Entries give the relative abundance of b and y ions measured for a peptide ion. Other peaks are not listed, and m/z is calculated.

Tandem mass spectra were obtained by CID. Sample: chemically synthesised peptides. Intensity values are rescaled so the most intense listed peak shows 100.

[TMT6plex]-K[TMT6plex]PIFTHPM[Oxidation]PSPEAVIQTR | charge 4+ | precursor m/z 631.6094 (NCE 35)
294.218   4.0 (b1^2)
394.918   6.0 (b6^3)
404.225   2.0 (y3)
427.269   3.0 (b7^3)
457.259   12.0 (y8^2)
472.820   2.0 (b4^2)
476.281   35.0 (b8^3)
517.309   6.0 (y4)
523.344   13.0 (b5^2)
537.642   19.0 (b10^3)
549.301   8.0 (y10^2)
569.993   8.0 (b11^3)
587.428   3.0 (b1)
591.874   100.0 (b6^2)
613.008   6.0 (b12^3)
613.986   3.0 (y16^3)
616.378   16.0 (y5)
622.819   4.0 (y11^2)
636.687   3.0 (b13^3)
640.400   1.0 (b7^2)
669.709   2.0 (b14^3)
671.345   42.0 (y12^2)
687.415   7.0 (y6)
713.918   17.0 (b8^2)
790.398   5.0 (y14^2)
797.565   3.0 (b3)
805.960   5.0 (b10^2)
816.457   2.0 (y7)
913.510   27.0 (y8)
919.008   1.0 (b12^2)
954.526   2.0 (b13^2)
969.001   5.0 (y17^2)
1000.542   1.0 (y9)
1004.061   2.0 (b14^2)
1045.681   4.0 (b5)
1097.595   29.0 (y10)

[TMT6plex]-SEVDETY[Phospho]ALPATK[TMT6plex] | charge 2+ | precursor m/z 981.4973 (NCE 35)
317.202   2.0 (b1)
376.276   11.0 (y1)
446.245   15.0 (b2)
477.323   14.0 (y2)
545.313   12.0 (b3)
548.361   3.0 (y3)
645.413   100.0 (y4)
660.340   66.0 (b4)
758.497   15.0 (y5)
789.383   16.0 (b5)
829.534   12.0 (y6)
890.430   8.0 (b6)
1072.564   5.0 (y7)
1133.460   7.0 (b7)
1173.612   11.0 (y8)
1204.497   28.0 (b8)
1302.654   2.0 (y9)
1317.581   60.0 (b9)
1417.681   9.0 (y10)
1485.671   5.0 (b11)
1516.750   5.0 (y11)

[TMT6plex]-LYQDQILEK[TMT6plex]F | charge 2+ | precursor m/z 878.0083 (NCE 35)
343.254   19.0 (b1)
506.318   16.0 (b2)
523.344   36.0 (y2)
634.376   18.0 (b3)
652.387   25.0 (y3)
749.403   100.0 (b4)
765.471   34.0 (y4)
795.469   62.0 (b9^2)
990.546   33.0 (b6)
1006.613   59.0 (y6)
1103.630   22.0 (b7)
1121.640   21.0 (y7)
1232.672   36.0 (b8)
1249.699   21.0 (y8)
1412.762   29.0 (y9)

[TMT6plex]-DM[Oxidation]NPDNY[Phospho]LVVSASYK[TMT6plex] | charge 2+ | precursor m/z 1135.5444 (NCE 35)
345.197   7.0 (b1)
376.276   11.0 (y1)
492.233   4.0 (b2)
539.339   12.0 (y2)
548.334   1.0 (y8^2)
606.275   20.0 (b3)
626.371   17.0 (y3)
697.408   11.0 (y4)
703.328   3.0 (b4)
784.440   47.0 (y5)
818.355   27.0 (b5)
883.509   29.0 (y6)
889.932   1.0 (y13^2)
932.398   5.0 (b6)
963.450   2.0 (y14^2)
982.577   11.0 (y7)
1095.661   100.0 (y8)
1175.428   3.0 (b7)
1288.512   6.0 (b8)
1338.691   3.0 (y9)
1387.580   15.0 (b9)
1452.734   29.0 (y10)
1486.649   20.0 (b10)
1567.761   5.0 (y11)
1573.681   1.0 (b11)
1664.813   26.0 (y12)
1731.750   2.0 (b13)
1778.856   3.0 (y13)
1925.892   4.0 (y14)

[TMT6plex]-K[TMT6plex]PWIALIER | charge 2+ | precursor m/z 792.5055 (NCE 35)
304.162   1.0 (y2)
417.246   2.0 (y3)
492.326   10.0 (b4^2)
527.844   29.0 (b5^2)
530.330   2.0 (y4)
584.386   54.0 (b6^2)
587.428   78.0 (b1)
601.367   6.0 (y5)
640.928   29.0 (b7^2)
684.481   4.0 (b2)
705.450   23.0 (b8^2)
714.451   22.0 (y6)
870.560   3.0 (b3)
900.530   2.0 (y7)
983.644   8.0 (b4)
997.583   100.0 (y8)
1054.681   7.0 (b5)
1167.765   10.0 (b6)
1280.849   6.0 (b7)
1409.892   23.0 (b8)

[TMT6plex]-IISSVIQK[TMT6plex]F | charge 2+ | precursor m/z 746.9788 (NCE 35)
343.254   49.0 (b1)
456.338   30.0 (b2)
523.344   25.0 (y2)
543.370   17.0 (b3)
630.402   22.0 (b4)
651.403   32.0 (y3)
664.439   100.0 (b8^2)
729.471   33.0 (b5)
764.487   40.0 (y4)
842.555   28.0 (b6)
863.555   16.0 (y5)
950.587   27.0 (y6)
970.613   18.0 (b7)
1037.619   64.0 (y7)
1150.703   71.0 (y8)

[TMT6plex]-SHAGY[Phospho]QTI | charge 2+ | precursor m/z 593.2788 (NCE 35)
233.150   3.0 (y2)
291.664   2.0 (b4^2)
317.202   2.0 (b1)
361.208   3.0 (y3)
413.178   18.0 (b5^2)
454.261   11.0 (b2)
477.208   100.0 (b6^2)
525.298   11.0 (b3)
527.731   46.0 (b7^2)
582.320   11.0 (b4)
661.259   2.0 (y5)
732.296   6.0 (y6)
825.349   18.0 (b5)
869.355   1.0 (y7)
953.408   12.0 (b6)

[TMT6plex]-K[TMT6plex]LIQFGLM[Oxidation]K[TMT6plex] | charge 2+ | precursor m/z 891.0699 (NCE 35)
587.428   50.0 (b1)
700.512   50.0 (b2)
813.596   100.0 (b3)
941.655   50.0 (b4)

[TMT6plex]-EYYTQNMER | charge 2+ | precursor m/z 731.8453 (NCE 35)
304.162   6.0 (y2)
359.213   61.0 (b1)
435.202   7.0 (y3)
471.211   1.0 (y7^2)
522.276   54.0 (b2)
549.245   16.0 (y4)
552.743   1.0 (y8^2)
677.304   21.0 (y5)
685.339   78.0 (b3)
778.351   44.0 (y6)
786.387   44.0 (b4)
914.446   50.0 (b5)
941.415   56.0 (y7)
1028.489   66.0 (b6)
1104.478   100.0 (y8)
1159.529   29.0 (b7)
1288.572   73.0 (b8)

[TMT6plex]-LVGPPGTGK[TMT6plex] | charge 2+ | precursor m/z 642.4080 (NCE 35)
343.254   58.0 (b1)
344.713   10.0 (y5^2)
376.276   11.0 (y1)
393.240   15.0 (y6^2)
433.297   10.0 (y2)
442.323   64.0 (b2)
471.285   2.0 (y8^2)
499.344   58.0 (b3)
534.345   6.0 (y3)
591.366   8.0 (y4)
596.397   4.0 (b4)
688.419   19.0 (y5)
750.471   1.0 (b6)
785.472   70.0 (y6)
842.493   100.0 (y7)
851.519   7.0 (b7)
908.540   5.0 (b8)
941.562   61.0 (y8)

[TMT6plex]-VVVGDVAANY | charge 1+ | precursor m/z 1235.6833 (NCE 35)
428.307   17.0 (b2)
527.375   19.0 (b3)
584.397   8.0 (b4)
699.424   100.0 (b5)
798.492   49.0 (b6)
869.529   60.0 (b7)
907.452   2.0 (y9)
940.567   46.0 (b8)
1054.609   44.0 (b9)

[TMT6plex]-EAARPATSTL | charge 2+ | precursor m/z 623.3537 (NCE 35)
233.150   9.0 (y2)
320.182   6.0 (y3)
359.213   50.0 (b1)
373.214   2.0 (y7^2)
377.724   3.0 (b5^2)
413.243   12.0 (b6^2)
421.229   5.0 (y4)
430.250   32.0 (b2)
463.766   20.0 (b7^2)
492.266   45.0 (y5)
501.287   24.0 (b3)
507.283   54.0 (b8^2)
557.806   100.0 (b9^2)
589.319   52.0 (y6)
657.388   54.0 (b4)
745.420   13.0 (y7)
816.457   32.0 (y8)
825.478   5.0 (b6)
887.495   95.0 (y9)
926.526   7.0 (b7)
1013.558   11.0 (b8)
1114.605   4.0 (b9)

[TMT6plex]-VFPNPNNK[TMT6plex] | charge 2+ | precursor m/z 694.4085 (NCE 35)
329.239   48.0 (b1)
351.211   3.0 (y4^2)
376.276   9.0 (y1)
408.232   2.0 (y5^2)
456.759   2.0 (y6^2)
476.307   61.0 (b2)
490.319   9.0 (y2)
530.293   18.0 (y7^2)
573.360   2.0 (b3)
604.362   5.0 (y3)
687.403   10.0 (b4)
701.414   40.0 (y4)
784.456   1.0 (b5)
815.457   11.0 (y5)
898.498   3.0 (b6)
912.510   100.0 (y6)
1012.541   5.0 (b7)
1059.578   42.0 (y7)